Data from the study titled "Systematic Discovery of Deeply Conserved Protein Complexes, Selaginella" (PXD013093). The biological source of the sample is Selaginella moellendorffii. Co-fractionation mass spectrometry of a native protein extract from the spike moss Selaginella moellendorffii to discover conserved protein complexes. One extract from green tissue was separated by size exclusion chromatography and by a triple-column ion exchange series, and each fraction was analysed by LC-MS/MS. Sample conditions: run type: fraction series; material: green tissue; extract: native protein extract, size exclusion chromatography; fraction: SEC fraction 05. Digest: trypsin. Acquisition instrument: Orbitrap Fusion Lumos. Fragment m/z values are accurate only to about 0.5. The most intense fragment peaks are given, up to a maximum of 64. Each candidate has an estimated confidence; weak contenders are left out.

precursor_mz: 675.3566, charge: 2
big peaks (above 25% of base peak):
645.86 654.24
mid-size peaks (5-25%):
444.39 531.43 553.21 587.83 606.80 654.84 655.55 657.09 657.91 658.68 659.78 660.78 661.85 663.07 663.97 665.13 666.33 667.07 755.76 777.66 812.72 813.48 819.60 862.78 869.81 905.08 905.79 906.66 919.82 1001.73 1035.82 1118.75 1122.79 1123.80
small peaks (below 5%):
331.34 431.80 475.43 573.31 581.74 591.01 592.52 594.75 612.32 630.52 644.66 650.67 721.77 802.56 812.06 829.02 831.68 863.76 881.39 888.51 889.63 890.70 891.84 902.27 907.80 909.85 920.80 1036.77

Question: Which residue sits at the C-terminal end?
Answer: Arginine (R)

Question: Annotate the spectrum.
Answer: y10 at 1122.79, p-H2O 2+ at 666.33, y8 at 906.66, y5 at 531.43, y10 M+1 at 1123.80, b7 at 819.60, b6-NH3 at 655.55, y7 at 777.66, y9 at 1035.82, b9-H2O at 1001.73, b10 at 1118.75, y3 at 331.34, y8 M+1 at 907.80, b7-NH3 at 802.56, b8-H2O at 888.51, y9 M+1 at 1036.77

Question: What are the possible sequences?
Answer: NLSEEVFSIVGR
How sure: almost certain

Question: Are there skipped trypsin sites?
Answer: Zero.

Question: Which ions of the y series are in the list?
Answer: y3, y5, y7, y8, y9 and y10.